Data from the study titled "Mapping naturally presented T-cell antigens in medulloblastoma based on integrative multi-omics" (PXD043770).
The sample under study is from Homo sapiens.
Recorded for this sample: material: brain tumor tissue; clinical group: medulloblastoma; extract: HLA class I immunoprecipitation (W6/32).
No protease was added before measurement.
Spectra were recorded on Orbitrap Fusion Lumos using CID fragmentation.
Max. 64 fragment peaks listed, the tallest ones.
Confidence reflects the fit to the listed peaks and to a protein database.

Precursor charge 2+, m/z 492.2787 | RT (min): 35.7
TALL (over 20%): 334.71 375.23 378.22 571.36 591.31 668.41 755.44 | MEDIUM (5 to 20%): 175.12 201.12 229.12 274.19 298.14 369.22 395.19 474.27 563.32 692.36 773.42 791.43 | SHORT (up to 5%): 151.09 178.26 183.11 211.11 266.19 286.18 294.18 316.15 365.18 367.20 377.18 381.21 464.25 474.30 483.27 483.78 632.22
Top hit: EVSPPVTVR [0.99]
PTMs: none; Molecular formula: C43H74N12O14; Calculated mass: 982.5447 Da; Intensity explained: 86%; Backbone bonds with an ion: 7 of 8; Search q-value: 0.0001; From protein: Protein-arginine deiminase type-4 (PADI4, Q9UM07); Residues: 411-419; Organism: Homo sapiens
Fragment annotation: 175.12 -> y1, 201.12 -> a2, 211.11 -> b2-H2O, 229.12 -> b2, 274.19 -> y2, 286.18 -> y5²⁺, 294.18 -> PPV internal, 298.14 -> b3-H2O, 316.15 -> b3, 334.71 -> y6²⁺, 369.22 -> y7-H2O²⁺, 375.23 -> y3, 378.22 -> y7²⁺, 381.21 -> VSPP internal, 395.19 -> b4-H2O, 474.30 -> y4, 483.27 -> prec-H2O²⁺, 571.36 -> y5, 591.31 -> b6-H2O, 668.41 -> y6, 692.36 -> b7-H2O, 755.44 -> y7, 791.43 -> b8-H2O